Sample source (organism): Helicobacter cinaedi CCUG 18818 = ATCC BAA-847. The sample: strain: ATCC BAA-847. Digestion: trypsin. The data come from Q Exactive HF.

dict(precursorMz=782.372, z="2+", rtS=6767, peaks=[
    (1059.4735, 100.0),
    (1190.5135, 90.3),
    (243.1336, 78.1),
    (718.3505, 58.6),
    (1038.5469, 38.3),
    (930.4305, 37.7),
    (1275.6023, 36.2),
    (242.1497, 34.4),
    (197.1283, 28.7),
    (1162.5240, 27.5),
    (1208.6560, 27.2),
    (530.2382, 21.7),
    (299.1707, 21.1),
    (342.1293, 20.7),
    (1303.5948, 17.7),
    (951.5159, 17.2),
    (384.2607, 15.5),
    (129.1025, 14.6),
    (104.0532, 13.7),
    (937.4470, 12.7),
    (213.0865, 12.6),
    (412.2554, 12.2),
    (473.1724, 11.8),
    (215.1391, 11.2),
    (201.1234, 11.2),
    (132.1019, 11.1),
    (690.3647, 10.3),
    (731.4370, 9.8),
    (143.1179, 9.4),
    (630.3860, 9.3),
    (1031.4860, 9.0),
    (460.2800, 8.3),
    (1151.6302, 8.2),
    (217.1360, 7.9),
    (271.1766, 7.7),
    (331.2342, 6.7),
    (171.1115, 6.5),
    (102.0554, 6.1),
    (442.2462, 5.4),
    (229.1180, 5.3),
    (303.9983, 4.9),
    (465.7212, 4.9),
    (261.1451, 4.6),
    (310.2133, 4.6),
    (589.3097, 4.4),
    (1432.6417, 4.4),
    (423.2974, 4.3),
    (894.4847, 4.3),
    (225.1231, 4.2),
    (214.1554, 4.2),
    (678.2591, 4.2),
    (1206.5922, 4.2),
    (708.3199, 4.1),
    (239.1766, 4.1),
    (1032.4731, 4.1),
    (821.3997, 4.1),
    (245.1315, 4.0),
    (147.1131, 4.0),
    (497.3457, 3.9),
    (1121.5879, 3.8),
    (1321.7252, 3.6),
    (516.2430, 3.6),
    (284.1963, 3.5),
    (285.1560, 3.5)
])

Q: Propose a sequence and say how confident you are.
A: AVRDFEPDEMIEL
Conf.: 0.99
Other possibilities: -

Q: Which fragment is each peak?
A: imm(E) at 102.0554; imm(M) at 104.0532; y(1) at 132.1019; a(2) at 143.1179; b(2) at 171.1115; internal PD at 213.0865; internal MI-CO at 217.1360; y(2)-H2O at 243.1336; internal MI at 245.1315; y(2) at 261.1451; internal EPD at 342.1293; b(8)^2 at 465.7212; internal PDEM at 473.1724; b(9)^2 at 530.2382; b(5) at 589.3097; b(6) at 718.3505; b(8) at 930.4305; b(9) at 1059.4735; a(10) at 1162.5240; b(10) at 1190.5135; a(11) at 1275.6023; b(11) at 1303.5948; b(12) at 1432.6417
Another precursor seems to contribute: AGIIGISGYTGLELAK [z=2] - y(1) at 147.1131; b(3) at 242.1497; y(3) at 331.2342; b(5) at 412.2554; y(4) at 460.2800; y(6) at 630.3860; y(9) at 951.5159; y(10) at 1038.5469; y(11) at 1151.6302; y(12) at 1208.6560